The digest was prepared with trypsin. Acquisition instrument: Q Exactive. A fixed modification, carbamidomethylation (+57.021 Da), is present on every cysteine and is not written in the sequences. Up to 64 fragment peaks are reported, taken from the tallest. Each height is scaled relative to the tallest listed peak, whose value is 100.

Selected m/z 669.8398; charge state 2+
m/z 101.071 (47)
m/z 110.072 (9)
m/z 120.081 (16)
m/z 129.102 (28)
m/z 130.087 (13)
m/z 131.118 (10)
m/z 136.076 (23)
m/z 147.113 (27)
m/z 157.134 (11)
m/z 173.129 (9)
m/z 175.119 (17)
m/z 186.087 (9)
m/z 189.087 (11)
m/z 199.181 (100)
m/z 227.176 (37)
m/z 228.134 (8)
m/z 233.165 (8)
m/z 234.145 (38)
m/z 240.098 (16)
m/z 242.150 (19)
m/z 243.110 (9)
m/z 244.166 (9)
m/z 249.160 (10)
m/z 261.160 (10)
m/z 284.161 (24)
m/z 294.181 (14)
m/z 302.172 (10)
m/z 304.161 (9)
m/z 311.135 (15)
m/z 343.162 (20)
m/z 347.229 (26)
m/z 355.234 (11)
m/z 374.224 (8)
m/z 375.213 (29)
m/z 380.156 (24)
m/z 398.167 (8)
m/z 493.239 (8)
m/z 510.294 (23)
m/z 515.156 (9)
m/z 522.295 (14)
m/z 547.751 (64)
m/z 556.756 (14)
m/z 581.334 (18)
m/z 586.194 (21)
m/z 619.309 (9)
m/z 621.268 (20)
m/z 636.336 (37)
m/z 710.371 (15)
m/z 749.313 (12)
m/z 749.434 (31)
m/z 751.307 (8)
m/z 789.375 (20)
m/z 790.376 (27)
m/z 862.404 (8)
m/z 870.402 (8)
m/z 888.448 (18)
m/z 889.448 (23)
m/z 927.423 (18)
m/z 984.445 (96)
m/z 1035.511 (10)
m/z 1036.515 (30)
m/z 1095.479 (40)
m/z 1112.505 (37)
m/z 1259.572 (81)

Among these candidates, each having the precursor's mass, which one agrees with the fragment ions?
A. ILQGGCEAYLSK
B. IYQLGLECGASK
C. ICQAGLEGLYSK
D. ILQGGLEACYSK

Candidate A: ILQGGCEAYLSK. Count the b and y ions that match: 13 for A, 2 for B, 3 for C and 9 for D.

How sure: confident
Identified fragments:
| m/z | ion |
|---|---|
| 101.071 | imm(Q) |
| 129.102 | y(1)-H2O |
| 130.087 | y(1)-NH3 |
| 136.076 | imm(Y) |
| 147.113 | y(1) |
| 186.087 | QG internal |
| 199.181 | a(2) |
| 227.176 | b(2) |
| 234.145 | y(2) |
| 242.150 | LQ internal |
| 243.110 | QGG internal |
| 347.229 | y(3) |
| 355.234 | b(3) |
| 510.294 | y(4) |
| 547.751 | y(10)-H2O^2+ |
| 556.756 | y(10)^2+ |
| 581.334 | y(5) |
| 710.371 | y(6) |
| 870.402 | y(7) |
| 927.423 | y(8) |
| 984.445 | y(9) |
| 1095.479 | y(10)-NH3 |
| 1112.505 | y(10) |